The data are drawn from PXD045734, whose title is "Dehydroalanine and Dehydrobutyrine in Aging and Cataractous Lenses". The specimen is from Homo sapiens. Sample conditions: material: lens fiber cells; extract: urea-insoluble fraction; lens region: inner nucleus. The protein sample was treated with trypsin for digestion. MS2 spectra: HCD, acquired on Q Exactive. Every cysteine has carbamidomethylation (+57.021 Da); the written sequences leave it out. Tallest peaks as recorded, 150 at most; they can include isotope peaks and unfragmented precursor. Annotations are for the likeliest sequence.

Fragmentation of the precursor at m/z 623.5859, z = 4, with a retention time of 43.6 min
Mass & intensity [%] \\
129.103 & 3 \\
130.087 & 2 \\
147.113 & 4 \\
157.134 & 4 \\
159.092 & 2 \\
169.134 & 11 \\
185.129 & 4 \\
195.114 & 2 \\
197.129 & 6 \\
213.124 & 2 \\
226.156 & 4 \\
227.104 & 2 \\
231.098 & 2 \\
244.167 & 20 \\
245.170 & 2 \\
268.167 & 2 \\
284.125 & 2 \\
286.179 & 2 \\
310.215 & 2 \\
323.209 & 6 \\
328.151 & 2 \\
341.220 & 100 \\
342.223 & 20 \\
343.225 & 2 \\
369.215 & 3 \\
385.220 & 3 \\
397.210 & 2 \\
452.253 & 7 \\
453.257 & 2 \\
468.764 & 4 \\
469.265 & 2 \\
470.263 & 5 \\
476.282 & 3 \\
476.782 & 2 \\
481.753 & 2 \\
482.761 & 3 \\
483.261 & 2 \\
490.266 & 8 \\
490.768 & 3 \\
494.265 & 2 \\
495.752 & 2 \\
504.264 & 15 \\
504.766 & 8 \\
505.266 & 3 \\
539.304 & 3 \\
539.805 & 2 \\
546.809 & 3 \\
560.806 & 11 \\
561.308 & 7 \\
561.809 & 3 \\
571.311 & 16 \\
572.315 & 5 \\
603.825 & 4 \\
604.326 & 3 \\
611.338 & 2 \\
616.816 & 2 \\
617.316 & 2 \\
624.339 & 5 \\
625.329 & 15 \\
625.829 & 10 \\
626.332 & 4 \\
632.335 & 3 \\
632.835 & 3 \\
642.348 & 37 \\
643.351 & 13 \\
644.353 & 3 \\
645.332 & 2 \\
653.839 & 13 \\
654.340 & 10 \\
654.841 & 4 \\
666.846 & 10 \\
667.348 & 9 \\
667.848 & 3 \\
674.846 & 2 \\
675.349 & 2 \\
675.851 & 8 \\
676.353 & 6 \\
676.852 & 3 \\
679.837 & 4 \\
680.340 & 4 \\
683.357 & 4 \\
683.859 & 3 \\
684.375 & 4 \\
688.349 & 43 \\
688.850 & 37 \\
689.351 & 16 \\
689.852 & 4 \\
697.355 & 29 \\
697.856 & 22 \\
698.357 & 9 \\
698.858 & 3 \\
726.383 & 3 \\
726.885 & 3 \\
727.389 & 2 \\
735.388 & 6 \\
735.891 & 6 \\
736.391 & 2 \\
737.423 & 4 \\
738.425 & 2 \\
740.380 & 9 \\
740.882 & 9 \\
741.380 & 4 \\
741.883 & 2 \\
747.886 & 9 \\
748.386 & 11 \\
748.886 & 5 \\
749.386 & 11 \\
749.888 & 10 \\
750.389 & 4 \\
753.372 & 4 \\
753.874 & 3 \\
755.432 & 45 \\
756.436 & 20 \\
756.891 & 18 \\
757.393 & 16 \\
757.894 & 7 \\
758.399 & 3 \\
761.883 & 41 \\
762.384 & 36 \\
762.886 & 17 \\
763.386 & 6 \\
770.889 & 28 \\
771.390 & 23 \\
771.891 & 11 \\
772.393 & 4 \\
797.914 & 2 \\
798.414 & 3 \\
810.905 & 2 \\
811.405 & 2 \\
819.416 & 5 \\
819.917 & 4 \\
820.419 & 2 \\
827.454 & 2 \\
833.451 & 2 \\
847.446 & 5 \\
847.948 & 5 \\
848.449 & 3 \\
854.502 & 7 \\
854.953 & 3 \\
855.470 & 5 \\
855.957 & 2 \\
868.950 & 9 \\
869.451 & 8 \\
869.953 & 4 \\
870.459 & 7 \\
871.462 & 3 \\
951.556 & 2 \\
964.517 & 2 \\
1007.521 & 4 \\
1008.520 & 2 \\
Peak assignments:
  129.103 y1-H2O
  130.087 y1-NH3
  147.113 y1
  157.134 int(LA-CO)
  159.092 imm(W)
  169.134 int(PV-CO)
  185.129 int(LA)
  195.114 int(PP)
  197.129 int(PV)
  226.156 y2-H2O
  227.104 int(EP)
  231.098 int(TE)
  244.167 y2
  245.170 y2 iso1
  268.167 int(LAT-H2O)
  286.179 int(LAT)
  310.215 int(PVL)
  323.209 y3-H2O
  328.151 int(TEP)
  341.220 y3
  342.223 y3 iso1
  343.225 y3 iso2
  369.215 y7-H2O++
  385.220 b3
  452.253 y4-H2O
  453.257 y4-H2O iso1
  470.263 y4
  476.282 y9++
  476.782 y9++ iso1
  495.752 b7-NH3++
  504.264 b7++
  504.766 b7++ iso1
  505.266 b7++ iso2
  560.806 b8++
  561.308 b8++ iso1
  561.809 b8++ iso2
  571.311 y5
  572.315 y5 iso1
  611.338 int(PVLATE)
  616.816 b9-NH3++
  617.316 b9-NH3++ iso1
  625.329 b9++
  625.829 b9++ iso1
  626.332 b9++ iso2
  642.348 y6
  643.351 y6 iso1
  644.353 y6 iso2
  645.332 b10-NH3++
  653.839 b10++
  654.340 b10++ iso1
  654.841 b10++ iso2
  684.375 b5
  688.349 b11-H2O++
  688.850 b11-H2O++ iso1
  689.351 b11-H2O++ iso2
  689.852 b11-H2O++ iso3
  697.355 b11++
  697.856 b11++ iso1
  698.357 b11++ iso2
  698.858 b11++ iso3
  737.423 y7-H2O
  738.425 y7-H2O iso1
  755.432 y7
  756.436 y7 iso1
  761.883 b12-H2O++
  762.384 b12-H2O++ iso1
  762.886 b12-H2O++ iso2
  763.386 b12-H2O++ iso3
  770.889 b12++
  771.390 b12++ iso1
  771.891 b12++ iso2
  772.393 b12++ iso3
  810.905 b13-NH3++
  811.405 b13-NH3++ iso1
  819.416 b13++
  819.917 b13++ iso1
  820.419 b13++ iso2
  854.502 y8
  868.950 b14++
  869.451 b14++ iso1
  869.953 b14++ iso2
  870.459 b14++ iso3
  951.556 y9
  1007.521 b7
  1008.520 b7 iso1
Sequence: LRDK[Carbamyl]QWHLEGSFPVLATEPPK
Probability correct: 85%
Modifications: carbamylation on K4
Intensity explained: 75%
Species: Homo sapiens
Precursor neutral mass: 2490.314 Da
Residues the ladder does not order: L1-D3, K4-Q5, W6-H7